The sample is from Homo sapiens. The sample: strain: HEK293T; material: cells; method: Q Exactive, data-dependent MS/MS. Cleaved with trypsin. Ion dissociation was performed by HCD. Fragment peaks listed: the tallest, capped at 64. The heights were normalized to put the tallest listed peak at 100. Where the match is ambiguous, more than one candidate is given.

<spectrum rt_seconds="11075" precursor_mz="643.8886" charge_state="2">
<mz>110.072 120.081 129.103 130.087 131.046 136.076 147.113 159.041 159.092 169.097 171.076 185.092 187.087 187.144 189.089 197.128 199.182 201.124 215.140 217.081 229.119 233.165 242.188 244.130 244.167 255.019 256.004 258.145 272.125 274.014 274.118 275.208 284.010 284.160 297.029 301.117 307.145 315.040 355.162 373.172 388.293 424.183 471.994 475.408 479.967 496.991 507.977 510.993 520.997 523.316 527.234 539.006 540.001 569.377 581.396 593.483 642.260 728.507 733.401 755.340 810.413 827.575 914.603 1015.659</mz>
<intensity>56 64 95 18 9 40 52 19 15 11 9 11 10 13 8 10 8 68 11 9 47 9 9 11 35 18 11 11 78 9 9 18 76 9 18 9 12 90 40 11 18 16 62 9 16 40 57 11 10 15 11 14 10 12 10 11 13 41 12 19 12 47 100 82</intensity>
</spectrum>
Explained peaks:
y1	147.11
y2	275.21
y3	388.29
y6	728.51
y7	827.58
y8	914.60
y9	1015.66
b1	159.04
b2	272.13
b3	373.17
y1-18	129.10
y1-17	130.09
b3-18	355.16
a1	131.05
a2	244.13
Suggested sequence: [Carbamyl]-DLTSVNILLKK, 0.99
Error: +1.6 ppm; Share of listed intensity explained: 37%; Neutral mass: 1285.763 Da; Order not shown by the fragments: N6-L8